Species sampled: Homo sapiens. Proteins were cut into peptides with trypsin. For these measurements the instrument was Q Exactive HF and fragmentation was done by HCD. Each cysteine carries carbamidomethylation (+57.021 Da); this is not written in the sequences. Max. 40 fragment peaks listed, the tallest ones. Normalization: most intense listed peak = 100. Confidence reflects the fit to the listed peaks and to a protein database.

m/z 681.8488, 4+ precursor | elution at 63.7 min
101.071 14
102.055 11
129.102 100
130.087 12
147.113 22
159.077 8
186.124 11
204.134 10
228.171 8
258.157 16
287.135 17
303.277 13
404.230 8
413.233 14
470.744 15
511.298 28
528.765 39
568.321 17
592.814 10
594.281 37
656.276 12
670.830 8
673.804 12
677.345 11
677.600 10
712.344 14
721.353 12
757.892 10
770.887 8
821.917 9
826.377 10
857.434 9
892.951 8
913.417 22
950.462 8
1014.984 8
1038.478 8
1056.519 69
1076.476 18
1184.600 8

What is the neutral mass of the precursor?
That works out to 2723.366 Da: (m/z − 1.00728) × 4.

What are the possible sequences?
RTPGVGKEDAAEETVKPGPEEGTLEK (prob. 0.99)

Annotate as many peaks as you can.
102.06 is immonium E | 129.10 is y1-H2O | 130.09 is y1-NH3 | 147.11 is y1 | 159.08 is int(GT) | 186.12 is int(GK) | 228.17 is int(VK) | 258.16 is b2 | 404.23 is b8-H2O^2+ | 413.23 is b8^2+ | 470.74 is b9^2+ | 511.30 is b5 | 528.77 is y10^2+ | 568.32 is b6 | 592.81 is y11^2+ | 670.83 is b13^2+ | 677.35 is p-H2O^4+ | 677.60 is p-NH3^4+ | 712.34 is b14-H2O^2+ | 721.35 is b14^2+ | 770.89 is b15^2+ | 821.92 is y15^2+ | 857.43 is y16^2+ | 892.95 is y17^2+ | 950.46 is y18^2+ | 1014.98 is y19^2+ | 1056.52 is y10 | 1184.60 is y11

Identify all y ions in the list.
y1, y10, y11, y15, y16, y17, y18 and y19.